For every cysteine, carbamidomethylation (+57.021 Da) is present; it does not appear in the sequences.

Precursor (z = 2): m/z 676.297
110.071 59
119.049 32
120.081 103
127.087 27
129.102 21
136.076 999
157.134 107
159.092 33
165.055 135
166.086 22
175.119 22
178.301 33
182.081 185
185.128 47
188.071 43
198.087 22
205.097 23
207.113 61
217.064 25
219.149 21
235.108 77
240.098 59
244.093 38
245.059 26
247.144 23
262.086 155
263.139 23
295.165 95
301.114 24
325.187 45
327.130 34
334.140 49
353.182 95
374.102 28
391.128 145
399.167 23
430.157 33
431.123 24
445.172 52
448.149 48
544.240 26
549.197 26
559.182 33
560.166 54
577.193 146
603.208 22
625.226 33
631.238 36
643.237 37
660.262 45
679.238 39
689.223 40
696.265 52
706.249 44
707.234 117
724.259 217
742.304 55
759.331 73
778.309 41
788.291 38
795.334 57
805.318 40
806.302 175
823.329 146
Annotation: 120.08 -> F immonium; 136.08 -> Y immonium; 157.13 -> internal AI-CO; 182.08 -> y1; 185.13 -> internal AI; 198.09 -> b2-CH4SO; 207.11 -> internal YA-CO; 219.15 -> internal FV-CO; 235.11 -> internal YA; 244.09 -> internal NE; 245.06 -> b2-NH3; 247.14 -> internal FV; 262.09 -> b2; 263.14 -> internal VY; 295.17 -> y2; 301.11 -> internal NEG; 327.13 -> b3-CH4SO; 334.14 -> internal GEF; 374.10 -> b3-NH3; 391.13 -> b3; 430.16 -> internal NEGE; 431.12 -> b4-NH3; 448.15 -> b4; 549.20 -> a5; 559.18 -> b5-H2O; 560.17 -> b5-NH3; 577.19 -> b5; 660.26 -> b6-CH4SO; 696.27 -> a6; 706.25 -> b6-H2O; 707.23 -> b6-NH3; 724.26 -> b6; 759.33 -> b7-CH4SO; 795.33 -> a7; 805.32 -> b7-H2O; 806.30 -> b7-NH3; 823.33 -> b7
Proposed sequence: M(ox)NEGEFVYAIY, 0.50; M(ox)NEGEFVYALY, 0.50
Leucine and isoleucine cannot be told apart here.
Observed mass: 1350.579 Da

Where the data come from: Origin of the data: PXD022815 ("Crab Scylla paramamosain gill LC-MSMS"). This sample is of Scylla paramamosain origin. Peptides were produced with trypsin as the protease. The peptide ions were fragmented by HCD; the mass spectrometer was Orbitrap Fusion Lumos.